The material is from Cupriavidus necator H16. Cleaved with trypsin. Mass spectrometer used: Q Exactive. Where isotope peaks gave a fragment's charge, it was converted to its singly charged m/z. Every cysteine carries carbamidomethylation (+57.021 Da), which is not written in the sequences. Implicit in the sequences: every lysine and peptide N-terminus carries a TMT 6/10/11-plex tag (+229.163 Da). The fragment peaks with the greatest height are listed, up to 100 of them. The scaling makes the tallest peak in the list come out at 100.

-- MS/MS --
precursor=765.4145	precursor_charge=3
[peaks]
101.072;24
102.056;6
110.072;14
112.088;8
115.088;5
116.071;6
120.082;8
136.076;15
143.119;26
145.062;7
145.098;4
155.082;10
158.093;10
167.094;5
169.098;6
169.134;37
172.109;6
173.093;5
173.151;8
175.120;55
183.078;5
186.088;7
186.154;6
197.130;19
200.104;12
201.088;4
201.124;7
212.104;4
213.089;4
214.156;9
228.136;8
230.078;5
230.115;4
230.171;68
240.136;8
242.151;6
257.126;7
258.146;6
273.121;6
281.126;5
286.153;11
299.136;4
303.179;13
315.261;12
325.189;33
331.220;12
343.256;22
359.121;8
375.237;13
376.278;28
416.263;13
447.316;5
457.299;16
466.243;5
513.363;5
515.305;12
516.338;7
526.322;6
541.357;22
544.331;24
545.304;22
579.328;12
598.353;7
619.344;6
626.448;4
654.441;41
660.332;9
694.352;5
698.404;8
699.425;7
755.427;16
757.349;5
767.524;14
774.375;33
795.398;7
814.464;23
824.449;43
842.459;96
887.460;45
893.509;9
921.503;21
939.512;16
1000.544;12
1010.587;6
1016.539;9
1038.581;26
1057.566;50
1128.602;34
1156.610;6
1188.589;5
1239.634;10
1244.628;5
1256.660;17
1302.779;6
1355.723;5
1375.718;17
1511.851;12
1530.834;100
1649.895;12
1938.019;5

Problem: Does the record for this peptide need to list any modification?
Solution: No modification to report.

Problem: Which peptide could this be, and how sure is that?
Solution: INSPGGSPVQAGIINDEIQR
Reliability: 0.99

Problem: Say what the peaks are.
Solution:
- b7, 842.459
- whole tag, 230.171
- y1, 175.120
- y9, 1057.566
- y7, 887.460
- b7-H2O, 824.449
- internal-PV-CO, 169.134
- y10, 1128.602
- y6, 774.375
- internal-PVQ, 325.189
- b9, 1038.581
- b3, 544.331
- Imm-Q, 101.072
- a7, 814.464
- y4, 545.304
- b1, 343.256
- b8-H2O, 921.503
- internal-PV, 197.130
- y11, 1256.660
- b8, 939.512
- b2, 457.299
- b6, 755.427
- y3, 416.263
- y2, 303.179
- a1, 315.261
- internal-QA, 200.104
- y8, 1000.544
- y2-NH3, 286.153
- y1-NH3, 158.093
- internal-PG, 155.082
- y11-NH3, 1239.634
- y5, 660.332
- internal-IQ-CO, 214.156
- internal-NDE, 359.121
- Imm-R-NH3, 112.088
- internal-VQ, 228.136
- b5, 698.404
- internal-GS, 145.062
- internal-QAG, 257.126
- a3, 516.338
- internal-IQ, 242.151
- b3-H2O, 526.322
- a9, 1010.587
- Imm-E, 102.056
- internal-QA-CO, 172.109
- internal-NSP-H2O, 281.126
- y6-NH3, 757.349
- y12, 1355.723
- internal-ND, 230.078
- internal-NSP, 299.136
- internal-PGG, 212.104

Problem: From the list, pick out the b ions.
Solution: b1, b2, b3, b5, b6, b7, b8 and b9.

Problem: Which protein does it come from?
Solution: Periplasmic serine protease (ClpP class) (H16_A2575, Q0K8L3), residues 182 to 201.

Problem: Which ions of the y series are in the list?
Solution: y1, y2, y3, y4, y5, y6, y7, y8, y9, y10, y11 and y12.

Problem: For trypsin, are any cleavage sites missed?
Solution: Zero.